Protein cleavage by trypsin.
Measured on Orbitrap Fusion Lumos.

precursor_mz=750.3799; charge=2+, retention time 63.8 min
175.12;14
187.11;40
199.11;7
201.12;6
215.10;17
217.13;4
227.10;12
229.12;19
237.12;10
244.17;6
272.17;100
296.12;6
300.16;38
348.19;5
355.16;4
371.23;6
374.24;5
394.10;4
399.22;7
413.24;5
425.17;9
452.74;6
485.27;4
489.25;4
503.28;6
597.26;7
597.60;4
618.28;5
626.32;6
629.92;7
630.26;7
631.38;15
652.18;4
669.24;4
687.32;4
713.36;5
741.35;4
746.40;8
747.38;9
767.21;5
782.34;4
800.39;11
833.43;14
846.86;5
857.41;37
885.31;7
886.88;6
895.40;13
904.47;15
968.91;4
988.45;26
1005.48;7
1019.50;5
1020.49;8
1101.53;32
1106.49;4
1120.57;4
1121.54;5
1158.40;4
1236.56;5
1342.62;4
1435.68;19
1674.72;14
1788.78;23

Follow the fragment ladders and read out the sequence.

Precursor (2+) at m/z 750.3799: neutral mass 1498.745 Da.

y ions in order from the C-terminus, measured from water plus a proton (19.018):
y1 175.12: +156.10 = R
y2 272.17: +97.05 = P
y(n) 626.32: +354.15 = an unresolved gap
y(n) 713.36: +87.04 = S
y(n) 800.39: +87.03 = S
y(n) 857.41: +57.02 = G
y(n) 988.45: +131.04 = M
y(n) 1101.53: +113.08 = L/I
From the final y ion to the full peptide (MH+): 398.22 = an unresolved gap

b series from the N-terminal end, starting value H+ (1.007):
b2 229.12: +228.11 = a mass that would fit D + L/I, or E + V, or M + P
b3 300.16: +71.04 = A
b4 399.22: +99.06 = V

Combined: <228.11>AVLMGSS<354.15>PR. These steps give only the mass of each gap. Each L may be isoleucine.

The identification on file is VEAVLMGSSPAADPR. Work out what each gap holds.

- VE: calculated 228.111, observed 228.11
- PAAD: calculated 354.154, observed 354.15
Peptide mass: 1498.745 Da (calculated).

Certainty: 0.99
Fragment assignments: 272.17 is y2 | 300.16 is b3 | 857.41 is y9 | 1101.53 is y11 | 988.45 is y10 | 229.12 is b2 | 175.12 is y1 | 800.39 is y8 | 399.22 is b4 | 201.12 is a2 | 626.32 is y6 | 371.23 is a4 | 413.24 is int. EAVL | 713.36 is y7 | 355.16 is int. PAAD